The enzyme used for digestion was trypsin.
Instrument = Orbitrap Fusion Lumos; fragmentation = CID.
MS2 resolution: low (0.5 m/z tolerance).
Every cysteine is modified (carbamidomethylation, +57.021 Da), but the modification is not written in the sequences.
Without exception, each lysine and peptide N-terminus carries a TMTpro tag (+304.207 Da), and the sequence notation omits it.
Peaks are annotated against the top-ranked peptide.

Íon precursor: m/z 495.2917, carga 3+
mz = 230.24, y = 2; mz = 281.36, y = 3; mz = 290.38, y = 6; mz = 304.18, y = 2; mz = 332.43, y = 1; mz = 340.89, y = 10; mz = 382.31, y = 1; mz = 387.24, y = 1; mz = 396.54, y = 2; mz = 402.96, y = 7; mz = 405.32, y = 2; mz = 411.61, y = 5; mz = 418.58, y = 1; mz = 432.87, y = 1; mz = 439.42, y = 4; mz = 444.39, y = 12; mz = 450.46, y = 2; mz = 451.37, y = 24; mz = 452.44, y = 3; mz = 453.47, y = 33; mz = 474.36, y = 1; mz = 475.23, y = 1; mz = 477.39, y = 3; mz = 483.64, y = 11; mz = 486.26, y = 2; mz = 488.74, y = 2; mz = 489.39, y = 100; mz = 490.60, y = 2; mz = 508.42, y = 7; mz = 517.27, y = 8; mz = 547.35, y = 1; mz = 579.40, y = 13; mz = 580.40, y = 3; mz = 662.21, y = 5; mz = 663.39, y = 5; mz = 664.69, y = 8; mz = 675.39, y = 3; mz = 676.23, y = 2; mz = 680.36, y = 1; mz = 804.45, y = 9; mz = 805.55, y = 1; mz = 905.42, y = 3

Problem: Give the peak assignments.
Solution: 451.37 = y(1) | 579.40 = y(2) | 290.38 = y(2)^2 | 340.89 = y(3)^2 | 675.39 = b(3) | 804.45 = b(4) | 402.96 = b(4)^2 | 905.42 = b(5) | 453.47 = b(5)^2 | 517.27 = b(6)^2 | 444.39 = b(5)-18^2 | 508.42 = b(6)-18^2 | 489.39 = parent-18^3 | 452.44 = y(1) M+1 | 580.40 = y(2) M+1 | 676.23 = b(3) M+1 | 805.55 = b(4) M+1

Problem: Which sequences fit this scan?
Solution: IEQETQK, probability 95%

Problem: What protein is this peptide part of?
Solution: Rho-associated protein kinase 2 (ROCK2, O75116), residues 796 to 802.